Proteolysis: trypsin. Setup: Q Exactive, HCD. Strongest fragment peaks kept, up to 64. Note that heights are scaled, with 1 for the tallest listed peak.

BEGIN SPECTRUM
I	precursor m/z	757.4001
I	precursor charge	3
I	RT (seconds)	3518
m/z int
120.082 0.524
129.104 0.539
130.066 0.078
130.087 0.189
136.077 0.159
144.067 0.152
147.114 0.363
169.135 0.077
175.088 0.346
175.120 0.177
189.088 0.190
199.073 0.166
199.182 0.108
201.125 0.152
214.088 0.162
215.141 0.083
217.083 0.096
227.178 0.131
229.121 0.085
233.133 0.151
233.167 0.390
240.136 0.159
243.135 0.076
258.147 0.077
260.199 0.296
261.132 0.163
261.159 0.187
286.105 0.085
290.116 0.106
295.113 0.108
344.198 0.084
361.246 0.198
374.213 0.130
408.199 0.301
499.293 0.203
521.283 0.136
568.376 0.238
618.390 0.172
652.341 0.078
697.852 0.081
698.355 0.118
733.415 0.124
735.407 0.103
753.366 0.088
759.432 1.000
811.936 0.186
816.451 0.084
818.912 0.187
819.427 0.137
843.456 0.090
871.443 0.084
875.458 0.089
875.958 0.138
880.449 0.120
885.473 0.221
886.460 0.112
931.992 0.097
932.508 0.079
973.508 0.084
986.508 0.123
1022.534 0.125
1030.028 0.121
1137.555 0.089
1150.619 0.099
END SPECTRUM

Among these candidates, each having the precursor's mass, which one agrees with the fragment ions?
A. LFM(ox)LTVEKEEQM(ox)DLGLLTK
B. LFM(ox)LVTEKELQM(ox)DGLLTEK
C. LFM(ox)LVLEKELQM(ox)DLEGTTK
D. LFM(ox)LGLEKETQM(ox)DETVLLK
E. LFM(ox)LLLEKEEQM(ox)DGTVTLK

It is E, LFM(ox)LLLEKEEQM(ox)DGTVTLK.

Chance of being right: 99%
Peak annotations: 120.082 (immonium F); 129.104 (y1-H2O); 130.087 (y1-NH3); 147.114 (y1); 233.167 (a2); 240.136 (GTV-H2O internal); 258.147 (GTV internal); 260.199 (y2); 261.159 (b2); 344.198 (b3-CH4SO); 361.246 (y3); 374.213 (M(ox)LL internal); 408.199 (b3); 521.283 (b4); 618.390 (y6); 697.852 (y12^2); 698.355 (y12^2 isotope); 733.415 (y7); 753.366 (y13-H2O^2); 816.451 (y8-CH4SO); 818.912 (y14^2); 843.456 (y15-CH4SO^2); 875.458 (y15^2); 875.958 (y15^2 isotope); 880.449 (y8); 931.992 (y16^2); 1137.555 (y10)